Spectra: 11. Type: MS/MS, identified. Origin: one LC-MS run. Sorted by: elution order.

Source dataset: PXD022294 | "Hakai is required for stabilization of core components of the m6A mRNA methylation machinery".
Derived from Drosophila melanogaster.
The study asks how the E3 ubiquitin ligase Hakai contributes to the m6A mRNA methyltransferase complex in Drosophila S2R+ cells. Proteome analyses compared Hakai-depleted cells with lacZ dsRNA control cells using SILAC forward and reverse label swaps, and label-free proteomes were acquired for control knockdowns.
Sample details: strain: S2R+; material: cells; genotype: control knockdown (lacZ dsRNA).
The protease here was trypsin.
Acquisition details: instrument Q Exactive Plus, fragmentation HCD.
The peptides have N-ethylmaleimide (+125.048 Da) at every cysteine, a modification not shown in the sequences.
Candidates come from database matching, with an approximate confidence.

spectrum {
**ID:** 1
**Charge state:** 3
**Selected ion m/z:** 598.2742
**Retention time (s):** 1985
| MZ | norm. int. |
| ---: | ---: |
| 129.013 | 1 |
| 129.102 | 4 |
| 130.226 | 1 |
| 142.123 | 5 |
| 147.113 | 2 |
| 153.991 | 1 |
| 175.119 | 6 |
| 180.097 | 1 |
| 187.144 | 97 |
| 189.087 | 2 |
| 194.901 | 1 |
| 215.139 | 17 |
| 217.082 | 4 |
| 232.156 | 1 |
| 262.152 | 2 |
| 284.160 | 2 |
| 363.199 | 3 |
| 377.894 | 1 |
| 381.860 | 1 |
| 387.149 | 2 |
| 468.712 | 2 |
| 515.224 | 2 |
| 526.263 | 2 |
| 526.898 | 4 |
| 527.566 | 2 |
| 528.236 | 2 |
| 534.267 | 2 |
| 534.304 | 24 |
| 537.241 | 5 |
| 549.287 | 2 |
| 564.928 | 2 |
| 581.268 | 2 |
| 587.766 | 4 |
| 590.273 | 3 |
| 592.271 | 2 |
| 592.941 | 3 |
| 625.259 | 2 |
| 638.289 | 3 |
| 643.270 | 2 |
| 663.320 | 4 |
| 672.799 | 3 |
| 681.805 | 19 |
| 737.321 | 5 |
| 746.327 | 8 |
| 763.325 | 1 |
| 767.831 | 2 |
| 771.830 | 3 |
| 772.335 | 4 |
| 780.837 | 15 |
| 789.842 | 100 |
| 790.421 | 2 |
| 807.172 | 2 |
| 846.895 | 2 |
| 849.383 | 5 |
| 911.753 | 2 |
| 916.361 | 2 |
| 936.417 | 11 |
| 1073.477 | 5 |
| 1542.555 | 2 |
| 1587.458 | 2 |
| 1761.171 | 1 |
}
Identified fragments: y1 +R (175.119); y2 +S (262.152); y3 +T (363.199); y4 +Y (526.263); y5 +H (663.320); y7 +GE (849.383); y8 +S (936.417); y8²⁺ (468.712); y9 +H (1073.477); y9²⁺ (537.241); y10²⁺ +T (587.766); y11²⁺ +T (638.289); y12²⁺ +S (681.805); y13²⁺ +E (746.327); y14²⁺ +S (789.842); y14³⁺ (526.898); b2 +TI (215.139); y9-H2O²⁺ (528.236); y12-H2O²⁺ (672.799); y13-H2O²⁺ (737.321); y14-H2O²⁺ (780.837); b3-H2O (284.160); a2 (187.144); precursor-H2O³⁺ (592.271); int ST (189.087); int SE (217.082)
Candidate: TISESTTHSGEHYTSR, probability 99%

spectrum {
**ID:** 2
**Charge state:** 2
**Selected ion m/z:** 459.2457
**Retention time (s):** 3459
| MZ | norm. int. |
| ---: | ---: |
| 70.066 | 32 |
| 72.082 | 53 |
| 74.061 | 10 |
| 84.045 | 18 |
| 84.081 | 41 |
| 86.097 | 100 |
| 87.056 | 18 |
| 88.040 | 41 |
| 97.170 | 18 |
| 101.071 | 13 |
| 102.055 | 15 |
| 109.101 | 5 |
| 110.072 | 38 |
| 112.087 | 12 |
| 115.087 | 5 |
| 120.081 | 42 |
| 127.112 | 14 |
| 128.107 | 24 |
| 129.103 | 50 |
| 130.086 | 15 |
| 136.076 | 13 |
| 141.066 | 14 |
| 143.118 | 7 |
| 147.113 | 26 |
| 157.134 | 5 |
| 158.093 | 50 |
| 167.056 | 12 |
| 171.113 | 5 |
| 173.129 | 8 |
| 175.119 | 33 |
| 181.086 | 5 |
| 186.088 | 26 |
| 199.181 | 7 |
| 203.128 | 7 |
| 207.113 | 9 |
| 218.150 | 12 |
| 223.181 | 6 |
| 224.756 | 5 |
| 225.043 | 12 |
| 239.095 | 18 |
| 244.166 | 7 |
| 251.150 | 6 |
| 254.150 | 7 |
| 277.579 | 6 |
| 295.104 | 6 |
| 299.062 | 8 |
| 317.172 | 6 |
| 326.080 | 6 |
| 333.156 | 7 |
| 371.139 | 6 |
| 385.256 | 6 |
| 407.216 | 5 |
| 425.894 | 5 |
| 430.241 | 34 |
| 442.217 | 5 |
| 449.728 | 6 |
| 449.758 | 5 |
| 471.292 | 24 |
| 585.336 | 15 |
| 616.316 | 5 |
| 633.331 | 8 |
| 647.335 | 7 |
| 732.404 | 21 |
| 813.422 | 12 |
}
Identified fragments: y1 +K (147.113); y2 +A (218.150); y5 +PGV (471.292); y6 +N (585.336); y7 +F (732.404); b2 +NA (186.088); b3 +F (333.156); y1-H2O (129.103); y1-NH3 (130.086); a1 (87.056); a2 (158.093); int PGV (254.150); imm P (70.066); imm V (72.082); imm K-NH3 (84.081); imm F (120.081)
Candidate: NAFNPGVAK, probability 99%

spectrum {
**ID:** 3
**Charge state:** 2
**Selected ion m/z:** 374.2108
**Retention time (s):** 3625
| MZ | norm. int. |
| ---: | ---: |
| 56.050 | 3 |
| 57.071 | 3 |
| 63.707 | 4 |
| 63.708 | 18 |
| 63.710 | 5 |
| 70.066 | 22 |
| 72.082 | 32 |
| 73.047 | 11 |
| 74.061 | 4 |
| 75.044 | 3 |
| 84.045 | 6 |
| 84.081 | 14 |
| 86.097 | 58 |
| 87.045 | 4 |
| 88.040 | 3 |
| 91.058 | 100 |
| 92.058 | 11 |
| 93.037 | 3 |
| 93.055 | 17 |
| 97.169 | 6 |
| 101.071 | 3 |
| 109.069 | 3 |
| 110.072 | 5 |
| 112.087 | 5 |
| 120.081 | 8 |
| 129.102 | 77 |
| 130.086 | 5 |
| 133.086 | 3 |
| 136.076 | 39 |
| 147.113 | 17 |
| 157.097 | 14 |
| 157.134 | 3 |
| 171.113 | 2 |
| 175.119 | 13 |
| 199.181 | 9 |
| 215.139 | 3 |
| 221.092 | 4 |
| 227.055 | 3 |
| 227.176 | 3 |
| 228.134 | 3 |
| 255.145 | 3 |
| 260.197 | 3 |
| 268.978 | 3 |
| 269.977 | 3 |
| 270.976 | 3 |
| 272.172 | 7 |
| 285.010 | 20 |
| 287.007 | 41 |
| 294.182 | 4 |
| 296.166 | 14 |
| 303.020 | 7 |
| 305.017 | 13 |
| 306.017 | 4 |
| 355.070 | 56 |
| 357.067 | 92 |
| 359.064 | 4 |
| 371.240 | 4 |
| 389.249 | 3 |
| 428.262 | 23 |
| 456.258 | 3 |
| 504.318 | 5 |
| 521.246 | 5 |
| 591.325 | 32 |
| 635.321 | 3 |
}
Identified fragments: y1 +R (175.119); y2 +P (272.172); y3 +V (371.240); y4 +G (428.262); y5 +Y (591.325); y5²⁺ (296.166); b2 +GV (157.097); y2-NH3 (255.145); a2 (129.102); imm P (70.066); imm V (72.082); imm R-NH3 (112.087); imm Y (136.076)
Candidate: GVYGVPR, probability 95%

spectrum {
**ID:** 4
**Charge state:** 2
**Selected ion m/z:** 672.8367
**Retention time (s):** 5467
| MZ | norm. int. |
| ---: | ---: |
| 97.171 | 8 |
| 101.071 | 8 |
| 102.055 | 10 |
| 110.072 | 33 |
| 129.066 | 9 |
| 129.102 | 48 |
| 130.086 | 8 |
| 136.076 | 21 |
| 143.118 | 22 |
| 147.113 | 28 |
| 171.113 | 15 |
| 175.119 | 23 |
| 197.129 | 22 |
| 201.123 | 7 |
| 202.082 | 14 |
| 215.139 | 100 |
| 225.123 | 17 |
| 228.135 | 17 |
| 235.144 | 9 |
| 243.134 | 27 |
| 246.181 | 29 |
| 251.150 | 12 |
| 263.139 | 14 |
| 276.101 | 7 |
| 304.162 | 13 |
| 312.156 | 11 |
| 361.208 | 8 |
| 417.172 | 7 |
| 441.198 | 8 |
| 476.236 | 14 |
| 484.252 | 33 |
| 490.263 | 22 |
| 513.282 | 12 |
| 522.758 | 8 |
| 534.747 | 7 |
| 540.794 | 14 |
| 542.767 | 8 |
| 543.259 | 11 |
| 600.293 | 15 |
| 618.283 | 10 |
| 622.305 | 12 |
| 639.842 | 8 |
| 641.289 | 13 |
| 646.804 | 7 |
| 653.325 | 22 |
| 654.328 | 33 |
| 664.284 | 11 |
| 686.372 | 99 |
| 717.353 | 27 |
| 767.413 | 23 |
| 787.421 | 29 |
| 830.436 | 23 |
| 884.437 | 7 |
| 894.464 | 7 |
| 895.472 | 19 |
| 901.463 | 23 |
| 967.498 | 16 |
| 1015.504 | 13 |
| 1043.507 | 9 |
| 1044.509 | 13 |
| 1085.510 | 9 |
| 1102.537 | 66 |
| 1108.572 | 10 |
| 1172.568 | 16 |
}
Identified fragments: y1 +K (147.113); y2 +V (246.181); y3 +D (361.208); y4 +D (476.236); y6 +PL (686.372); y7 +T (787.421); y8 +N (901.463); y9 +N (1015.504); y10 +S (1102.537); b2 +EI (243.134); y1-H2O (129.102); y1-NH3 (130.086); y8-NH3 (884.437); y10-NH3 (1085.510); y10-H2O²⁺ (542.767); y10-NH3²⁺ (543.259); b2-H2O (225.123); b3-H2O (312.156); b6-H2O (641.289); a1 (102.055); a2 (215.139); int IS (201.123); int SN (202.082); int SNNT (417.172); int PLDD (441.198)
Candidate: EISNNTPLDDVK, probability 99%

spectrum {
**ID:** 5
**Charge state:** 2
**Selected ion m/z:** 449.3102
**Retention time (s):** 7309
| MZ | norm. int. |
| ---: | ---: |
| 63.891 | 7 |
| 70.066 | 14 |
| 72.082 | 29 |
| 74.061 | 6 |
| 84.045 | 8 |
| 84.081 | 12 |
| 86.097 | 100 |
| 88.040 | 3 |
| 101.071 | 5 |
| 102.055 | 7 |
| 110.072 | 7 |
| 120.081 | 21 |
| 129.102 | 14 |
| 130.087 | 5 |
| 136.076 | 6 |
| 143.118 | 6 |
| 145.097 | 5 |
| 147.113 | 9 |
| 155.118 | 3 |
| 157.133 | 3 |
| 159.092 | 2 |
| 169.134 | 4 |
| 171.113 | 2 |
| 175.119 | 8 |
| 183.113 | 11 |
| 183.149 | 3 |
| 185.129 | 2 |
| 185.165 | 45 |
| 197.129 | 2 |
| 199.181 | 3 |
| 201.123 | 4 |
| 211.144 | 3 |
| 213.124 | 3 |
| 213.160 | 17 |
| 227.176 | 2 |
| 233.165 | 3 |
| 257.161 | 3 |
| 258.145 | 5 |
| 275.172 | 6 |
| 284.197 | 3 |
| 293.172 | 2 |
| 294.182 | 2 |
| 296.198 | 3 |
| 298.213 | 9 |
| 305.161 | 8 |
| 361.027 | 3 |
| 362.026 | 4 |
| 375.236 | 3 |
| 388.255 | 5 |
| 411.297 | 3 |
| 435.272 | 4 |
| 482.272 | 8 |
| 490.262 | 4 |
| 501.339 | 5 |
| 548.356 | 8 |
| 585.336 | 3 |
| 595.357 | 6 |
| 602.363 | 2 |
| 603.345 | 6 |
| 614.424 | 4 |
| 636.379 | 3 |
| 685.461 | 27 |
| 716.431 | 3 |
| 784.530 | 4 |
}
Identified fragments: y1 +K (147.113); y2 +Q (275.172); y3 +I (388.255); y4 +L (501.339); y5 +I (614.424); y6 +A (685.461); y7 +V (784.530); b2 +LV (213.160); b3 +A (284.197); y1-H2O (129.102); y1-NH3 (130.087); y2-H2O (257.161); y2-NH3 (258.145); a2 (185.165); int VA-CO (143.118); int AI-CO (157.133); int VA (171.113); int AI (185.129); int IL-CO (199.181); int IL (227.176); int AIL (298.213); int AILI (411.297); imm V (72.082); imm Q-NH3 (84.045); imm K-NH3 (84.081); imm L/I (86.097); imm Q (101.071)
Candidate: LVAILIQK, probability 99%

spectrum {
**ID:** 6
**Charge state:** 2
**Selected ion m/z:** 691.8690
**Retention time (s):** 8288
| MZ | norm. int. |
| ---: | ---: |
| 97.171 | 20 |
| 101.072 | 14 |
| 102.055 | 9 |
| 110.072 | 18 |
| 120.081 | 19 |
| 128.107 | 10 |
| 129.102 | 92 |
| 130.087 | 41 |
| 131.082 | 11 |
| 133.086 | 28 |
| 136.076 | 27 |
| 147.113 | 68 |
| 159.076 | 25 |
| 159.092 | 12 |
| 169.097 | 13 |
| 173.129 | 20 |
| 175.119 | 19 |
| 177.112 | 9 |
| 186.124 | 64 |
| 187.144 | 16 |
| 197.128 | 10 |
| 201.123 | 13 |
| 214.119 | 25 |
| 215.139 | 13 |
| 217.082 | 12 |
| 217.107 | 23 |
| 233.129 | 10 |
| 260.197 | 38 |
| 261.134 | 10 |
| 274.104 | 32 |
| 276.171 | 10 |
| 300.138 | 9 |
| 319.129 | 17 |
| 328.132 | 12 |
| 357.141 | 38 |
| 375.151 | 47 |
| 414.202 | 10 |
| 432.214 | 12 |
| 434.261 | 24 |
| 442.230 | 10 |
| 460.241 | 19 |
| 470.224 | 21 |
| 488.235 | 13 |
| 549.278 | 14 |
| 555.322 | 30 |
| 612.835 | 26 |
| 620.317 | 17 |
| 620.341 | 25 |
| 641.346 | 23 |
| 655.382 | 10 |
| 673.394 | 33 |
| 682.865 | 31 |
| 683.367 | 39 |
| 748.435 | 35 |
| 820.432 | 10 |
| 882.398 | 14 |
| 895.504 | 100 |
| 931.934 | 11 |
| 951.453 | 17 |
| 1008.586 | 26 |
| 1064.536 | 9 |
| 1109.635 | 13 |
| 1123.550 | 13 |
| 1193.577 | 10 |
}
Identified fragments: y1 +K (147.113); y2 +L (260.197); y4 +SS (434.261); y5 +W (620.341); y6 +K (748.435); y7 +F (895.504); y8 +I (1008.586); y9 +T (1109.635); y9²⁺ (555.322); y10²⁺ +D (612.835); y11²⁺ +G (641.346); b2 +TG (159.076); b3 +D (274.104); b4 +T (375.151); b5 +I (488.235); b10 (1123.550); y1-H2O (129.102); y1-NH3 (130.087); b4-H2O (357.141); b5-H2O (470.224); a2 (131.082); a5 (460.241); precursor-H2O²⁺ (682.865); int SL-CO (173.129); int TI-CO (187.144); int TI-H2O (197.128); int SL (201.123); int TI (215.139); int DT (217.082); int FK (276.171); int FKWS (549.278); imm F (120.081); imm W (159.092); precursor-H2O²⁺ iso1 (683.367)
Candidate: TGDTIFKWSSLK, probability 99%

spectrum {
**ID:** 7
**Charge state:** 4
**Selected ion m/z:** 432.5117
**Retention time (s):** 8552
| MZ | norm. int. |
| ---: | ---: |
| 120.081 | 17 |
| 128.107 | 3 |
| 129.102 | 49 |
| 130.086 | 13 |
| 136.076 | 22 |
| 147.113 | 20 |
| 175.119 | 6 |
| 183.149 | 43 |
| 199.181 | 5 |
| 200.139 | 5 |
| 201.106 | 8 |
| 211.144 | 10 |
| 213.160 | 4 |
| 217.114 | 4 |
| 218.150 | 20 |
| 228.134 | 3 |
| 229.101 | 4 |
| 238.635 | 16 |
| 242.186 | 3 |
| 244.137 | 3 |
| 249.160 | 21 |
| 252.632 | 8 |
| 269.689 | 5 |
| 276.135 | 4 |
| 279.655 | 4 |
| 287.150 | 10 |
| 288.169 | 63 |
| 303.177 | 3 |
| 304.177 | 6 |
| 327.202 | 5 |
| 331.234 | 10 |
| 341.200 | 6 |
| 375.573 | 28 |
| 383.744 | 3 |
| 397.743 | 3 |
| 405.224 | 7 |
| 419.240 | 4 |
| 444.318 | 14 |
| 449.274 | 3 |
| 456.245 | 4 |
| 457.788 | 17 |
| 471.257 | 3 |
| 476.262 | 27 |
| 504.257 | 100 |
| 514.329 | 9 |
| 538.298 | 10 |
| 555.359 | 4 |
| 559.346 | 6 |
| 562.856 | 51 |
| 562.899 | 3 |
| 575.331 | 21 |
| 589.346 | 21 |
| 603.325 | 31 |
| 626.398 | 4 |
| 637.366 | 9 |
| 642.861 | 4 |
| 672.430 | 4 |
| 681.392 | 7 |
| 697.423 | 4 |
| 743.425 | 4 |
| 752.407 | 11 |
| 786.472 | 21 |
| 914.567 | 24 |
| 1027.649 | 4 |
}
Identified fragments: y1 +K (147.113); y2 +A (218.150); y3 +L (331.234); y4 +L (444.318); y5 +D (559.346); y6 +L (672.430); y7 +N (786.472); y8 +K (914.567); y8²⁺ (457.788); y9 +I (1027.649); y9²⁺ (514.329); y10²⁺ +P (562.856); y10³⁺ (375.573); b2 +FR (304.177); b3²⁺ +E (217.114); b4 +A (504.257); b4²⁺ (252.632); b5 +V (603.325); y1-H2O (129.102); y1-NH3 (130.086); y2-H2O (200.139); y8-NH3²⁺ (449.274); b2-NH3 (287.150); a3 (405.224); a4 (476.262); a5 (575.331); int PI-CO (183.149); int PI (211.144); int NL (228.134); int IK (242.186); int NLDL (456.245); int KNLD (471.257); int PIKNLD (681.392); imm F (120.081)
Candidate: FREAVPIKNLDLLAK, probability 99%

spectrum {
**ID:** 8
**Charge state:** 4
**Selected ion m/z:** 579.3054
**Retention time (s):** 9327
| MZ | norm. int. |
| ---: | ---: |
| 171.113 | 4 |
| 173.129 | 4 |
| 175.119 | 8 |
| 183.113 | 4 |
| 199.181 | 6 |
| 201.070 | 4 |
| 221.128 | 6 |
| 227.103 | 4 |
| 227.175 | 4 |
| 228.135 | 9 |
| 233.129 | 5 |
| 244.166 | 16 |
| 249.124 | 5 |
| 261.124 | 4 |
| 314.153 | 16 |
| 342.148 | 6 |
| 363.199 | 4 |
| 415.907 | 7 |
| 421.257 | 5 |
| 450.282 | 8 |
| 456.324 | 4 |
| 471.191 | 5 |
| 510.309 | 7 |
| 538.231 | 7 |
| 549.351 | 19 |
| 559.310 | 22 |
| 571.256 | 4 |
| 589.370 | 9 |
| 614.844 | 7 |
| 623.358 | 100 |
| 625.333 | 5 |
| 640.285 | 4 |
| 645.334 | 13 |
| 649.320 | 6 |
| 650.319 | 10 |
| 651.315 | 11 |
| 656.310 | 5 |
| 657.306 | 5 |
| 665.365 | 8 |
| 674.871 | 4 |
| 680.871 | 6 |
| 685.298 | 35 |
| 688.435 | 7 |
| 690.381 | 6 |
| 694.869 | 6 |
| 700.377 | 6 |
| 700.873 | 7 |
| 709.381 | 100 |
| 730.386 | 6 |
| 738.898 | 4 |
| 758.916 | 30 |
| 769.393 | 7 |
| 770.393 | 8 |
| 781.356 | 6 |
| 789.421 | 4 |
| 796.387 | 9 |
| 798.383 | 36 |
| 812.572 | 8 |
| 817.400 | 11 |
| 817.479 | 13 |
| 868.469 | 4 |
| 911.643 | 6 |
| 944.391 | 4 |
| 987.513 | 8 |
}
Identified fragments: y3 +FRK (450.282); y4 +V (549.351); y8²⁺ (510.309); y10²⁺ +PE (623.358); y10³⁺ (415.907); y11²⁺ +D (680.871); y12²⁺ +G (709.381); y13²⁺ +V (758.916); b4 (571.256); b5 +N (685.298); b6 +I (798.383); y10-NH3²⁺ (614.844); y12-H2O²⁺ (700.377); y12-NH3²⁺ (700.873); b6-NH3 (781.356); a5 (657.306); a6 (770.393); int PE (227.103); int NI (228.135); int PY-CO (233.129); int PY (261.124); int PYYN (538.231); int PYYNI (651.315)
Candidate: FPYYNIVGDPERNTVVFRK, probability 99%

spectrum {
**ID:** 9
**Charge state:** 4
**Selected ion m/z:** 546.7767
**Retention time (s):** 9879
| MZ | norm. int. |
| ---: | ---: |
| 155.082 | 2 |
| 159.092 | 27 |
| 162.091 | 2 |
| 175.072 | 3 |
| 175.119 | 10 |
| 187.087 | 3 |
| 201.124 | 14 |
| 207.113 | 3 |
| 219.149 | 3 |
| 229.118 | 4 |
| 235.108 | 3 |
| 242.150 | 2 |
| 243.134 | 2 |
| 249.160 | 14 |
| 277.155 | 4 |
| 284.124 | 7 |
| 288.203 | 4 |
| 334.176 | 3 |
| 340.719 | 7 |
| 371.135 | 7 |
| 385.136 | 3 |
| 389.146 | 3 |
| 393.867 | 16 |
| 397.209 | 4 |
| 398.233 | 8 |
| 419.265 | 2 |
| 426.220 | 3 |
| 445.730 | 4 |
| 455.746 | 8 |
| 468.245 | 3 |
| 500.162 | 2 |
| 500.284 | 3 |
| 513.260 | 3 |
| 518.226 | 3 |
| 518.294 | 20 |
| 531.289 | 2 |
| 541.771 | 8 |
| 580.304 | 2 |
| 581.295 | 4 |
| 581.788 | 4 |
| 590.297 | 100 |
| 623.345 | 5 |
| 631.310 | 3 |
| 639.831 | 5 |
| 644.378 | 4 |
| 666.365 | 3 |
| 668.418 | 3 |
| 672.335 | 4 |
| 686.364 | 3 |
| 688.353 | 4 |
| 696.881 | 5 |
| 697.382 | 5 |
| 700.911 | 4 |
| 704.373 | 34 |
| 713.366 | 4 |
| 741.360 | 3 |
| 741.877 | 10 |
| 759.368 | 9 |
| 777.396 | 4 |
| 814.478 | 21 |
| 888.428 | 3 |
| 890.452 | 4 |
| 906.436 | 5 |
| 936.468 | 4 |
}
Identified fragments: y1 +R (175.119); y5²⁺ (340.719); y6²⁺ +D (398.233); y7²⁺ +D (455.746); y8²⁺ +D (513.260); y9²⁺ +G (541.771); y10²⁺ +P (590.297); y10³⁺ (393.867); y11²⁺ +V (639.831); y12²⁺ +F (713.366); y13²⁺ +G (741.877); y14²⁺ +A (777.396); b2 +FS (235.108); b5 +PGE (518.226); b6 +L (631.310); b8 +AG (759.368); b9 +F (906.436); y10-H2O²⁺ (581.295); y10-NH3²⁺ (581.788); b8-H2O (741.360); b9-H2O (888.428); a2 (207.113); int PG (155.082); int LAG (242.150); int EL (243.134); int PGE (284.124); int PGDD (385.136); int PGEL (397.209); int PGELA (468.245); int PGDDD (500.162)
Candidate: FSPGELAGFVPGDDDVIHRR, probability 99%

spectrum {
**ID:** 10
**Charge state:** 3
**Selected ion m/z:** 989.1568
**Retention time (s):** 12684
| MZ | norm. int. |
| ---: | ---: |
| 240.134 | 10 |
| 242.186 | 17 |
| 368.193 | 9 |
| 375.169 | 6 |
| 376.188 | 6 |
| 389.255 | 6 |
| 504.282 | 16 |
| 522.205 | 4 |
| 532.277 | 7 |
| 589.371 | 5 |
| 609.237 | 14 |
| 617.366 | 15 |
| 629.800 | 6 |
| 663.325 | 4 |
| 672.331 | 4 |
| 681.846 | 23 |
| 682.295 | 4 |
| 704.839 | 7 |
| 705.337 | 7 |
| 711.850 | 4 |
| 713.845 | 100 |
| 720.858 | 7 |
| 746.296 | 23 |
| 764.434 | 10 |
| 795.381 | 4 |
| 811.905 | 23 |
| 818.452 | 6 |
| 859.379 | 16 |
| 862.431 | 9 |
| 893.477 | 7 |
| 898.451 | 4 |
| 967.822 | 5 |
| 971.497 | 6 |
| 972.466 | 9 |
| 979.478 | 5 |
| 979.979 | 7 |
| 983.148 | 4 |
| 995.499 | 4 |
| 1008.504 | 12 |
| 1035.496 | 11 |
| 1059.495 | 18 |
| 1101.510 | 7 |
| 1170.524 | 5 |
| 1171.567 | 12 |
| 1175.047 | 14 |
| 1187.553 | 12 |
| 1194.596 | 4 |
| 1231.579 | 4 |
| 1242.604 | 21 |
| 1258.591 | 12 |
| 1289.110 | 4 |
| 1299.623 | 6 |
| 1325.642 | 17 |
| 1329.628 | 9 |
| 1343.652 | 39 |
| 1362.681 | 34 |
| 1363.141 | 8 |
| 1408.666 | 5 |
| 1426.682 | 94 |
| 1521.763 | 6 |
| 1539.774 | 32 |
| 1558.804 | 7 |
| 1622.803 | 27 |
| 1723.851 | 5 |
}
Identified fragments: y2 +CK (375.169); y3 +M[+15.9949] (522.205); y4 +S (609.237); y5 +H (746.296); y6 +L (859.379); y7 +L (972.466); y8 +S (1059.495); y9 +Q (1187.553); y10 +A (1258.591); y10²⁺ (629.800); y11 +A (1329.628); y12 +P (1426.682); y12²⁺ (713.845); y14 +PV (1622.803); y14²⁺ (811.905); y15 +T (1723.851); y15²⁺ (862.431); y17²⁺ +YA (979.478); y19²⁺ +ED (1101.510); y20²⁺ +F (1175.047); y21²⁺ +I (1231.579); y22²⁺ +D (1289.110); b2 +LK (242.186); b3 +F (389.255); b4 +D (504.282); b5 +I (617.366); b6 +F (764.434); b7 +E (893.477); b8 +D (1008.504); b9 +Y (1171.567); b10 +A (1242.604); b11 +T (1343.652); b11²⁺ (672.331); b12²⁺ +P (720.858); b13 +V (1539.774); y5-CH4SO (682.295); y6-CH4SO (795.381); y8-CH4SO (995.499); y9-NH3 (1170.524); y10-CH4SO (1194.596); y12-CH4SO (1362.681); y12-H2O (1408.666); y12-CH4SO²⁺ (681.846); y12-H2O²⁺ (704.839); y12-NH3²⁺ (705.337); y14-CH4SO (1558.804); b11-H2O (1325.642); b11-H2O²⁺ (663.325); b12-H2O²⁺ (711.850); b13-H2O (1521.763); a5 (589.371); precursor-CH4SO³⁺ (967.822); precursor-H2O³⁺ (983.148); int PAA (240.134); int PAAQ (368.193); int FDI (376.188); y17²⁺ iso1 (979.979)
Candidate: LKFDIFEDYATPVPAAQSLLHSM[+15.9949]CK, probability 99%

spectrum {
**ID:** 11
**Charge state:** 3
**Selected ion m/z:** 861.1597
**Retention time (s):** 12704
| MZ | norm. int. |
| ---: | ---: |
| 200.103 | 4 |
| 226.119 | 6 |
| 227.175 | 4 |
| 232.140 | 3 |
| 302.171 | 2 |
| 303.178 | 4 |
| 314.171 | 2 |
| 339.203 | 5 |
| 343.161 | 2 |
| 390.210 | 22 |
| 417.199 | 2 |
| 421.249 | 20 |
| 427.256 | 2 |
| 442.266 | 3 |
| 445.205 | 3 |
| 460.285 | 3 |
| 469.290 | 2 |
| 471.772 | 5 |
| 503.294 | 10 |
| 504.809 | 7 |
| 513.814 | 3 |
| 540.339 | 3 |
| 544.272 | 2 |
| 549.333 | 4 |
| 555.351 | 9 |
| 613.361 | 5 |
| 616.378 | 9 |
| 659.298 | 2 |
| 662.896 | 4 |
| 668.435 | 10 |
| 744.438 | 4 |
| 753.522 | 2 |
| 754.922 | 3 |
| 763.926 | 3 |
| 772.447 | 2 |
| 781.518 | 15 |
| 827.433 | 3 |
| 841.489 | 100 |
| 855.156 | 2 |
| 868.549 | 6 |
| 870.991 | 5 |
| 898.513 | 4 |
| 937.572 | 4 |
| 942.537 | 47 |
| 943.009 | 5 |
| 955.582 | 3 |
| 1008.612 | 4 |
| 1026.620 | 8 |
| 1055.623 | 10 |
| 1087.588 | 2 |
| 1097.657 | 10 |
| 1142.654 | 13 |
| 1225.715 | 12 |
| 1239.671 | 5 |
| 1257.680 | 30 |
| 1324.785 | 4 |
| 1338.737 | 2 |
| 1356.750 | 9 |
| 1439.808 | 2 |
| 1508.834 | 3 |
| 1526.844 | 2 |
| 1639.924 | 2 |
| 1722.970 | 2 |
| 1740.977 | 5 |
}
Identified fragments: y2 +GR (232.140); y3 +A (303.178); y4 +S (390.210); y5 +I (503.294); y6 +L (616.378); y7 +Q (744.438); y8 +P (841.489); y8²⁺ (421.249); y9 +T (942.537); y9²⁺ (471.772); y10 +L (1055.623); y11 +S (1142.654); y12 +D (1257.680); y13 +V (1356.750); b4 (442.266); b5 +I (555.351); b6 +L (668.435); b7 +L (781.518); b8 +S (868.549); b9 +S (955.582); b10 +A (1026.620); b10²⁺ (513.814); b11 +A (1097.657); b11²⁺ (549.333); b12 +Q (1225.715); b12²⁺ (613.361); b13 +V (1324.785); b13²⁺ (662.896); b14 +D (1439.808); b15 +S (1526.844); b15²⁺ (763.926); b16 +L (1639.924); b17 +T (1740.977); b17²⁺ (870.991); y12-H2O (1239.671); y13-H2O (1338.737); b9-H2O (937.572); b9-H2O²⁺ (469.290); b10-H2O (1008.612); b10-H2O²⁺ (504.809); b15-H2O (1508.834); b15-H2O²⁺ (754.922); b17-H2O (1722.970); a7 (753.522); precursor-H2O³⁺ (855.156); int AQ (200.103); int PQ (226.119); int IL (227.175); int SLT (302.171); int IAE (314.171); int PQL (339.203); int QVD (343.161); int DSLT (417.199); int IAEI (427.256)
Candidate: KIAEILLSSAAQVDSLTPQLISAGR, probability 99%